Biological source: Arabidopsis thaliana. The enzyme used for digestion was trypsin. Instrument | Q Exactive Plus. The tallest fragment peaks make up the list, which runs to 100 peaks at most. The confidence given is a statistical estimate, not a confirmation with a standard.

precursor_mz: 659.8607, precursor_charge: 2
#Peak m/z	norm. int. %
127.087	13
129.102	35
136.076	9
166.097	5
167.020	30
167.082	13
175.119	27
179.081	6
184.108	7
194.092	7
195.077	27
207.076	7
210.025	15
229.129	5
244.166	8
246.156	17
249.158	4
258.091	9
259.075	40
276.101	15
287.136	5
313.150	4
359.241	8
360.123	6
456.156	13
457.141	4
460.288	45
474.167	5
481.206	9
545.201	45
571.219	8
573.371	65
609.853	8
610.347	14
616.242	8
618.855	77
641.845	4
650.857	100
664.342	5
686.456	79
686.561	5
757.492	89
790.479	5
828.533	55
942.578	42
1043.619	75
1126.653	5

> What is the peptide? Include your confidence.
QM[Oxidation]TNAALITIAR (99%)

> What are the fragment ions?
650.857 -> p-H2O++, 757.492 -> y7, 686.456 -> y6, 1043.619 -> y10, 573.371 -> y5, 828.533 -> y8, 545.201 -> b5-NH3, 460.288 -> y4, 942.578 -> y9, 259.075 -> b2-NH3, 175.119 -> y1, 246.156 -> y2, 276.101 -> b2, 258.091 -> b2-H2O, 359.241 -> y3, 616.242 -> b6-NH3, 360.123 -> b3-NH3, 1126.653 -> y11-CH4SO, 287.136 -> TNA internal, 474.167 -> b4-NH3, 229.129 -> y2-NH3, 313.150 -> b3-CH4SO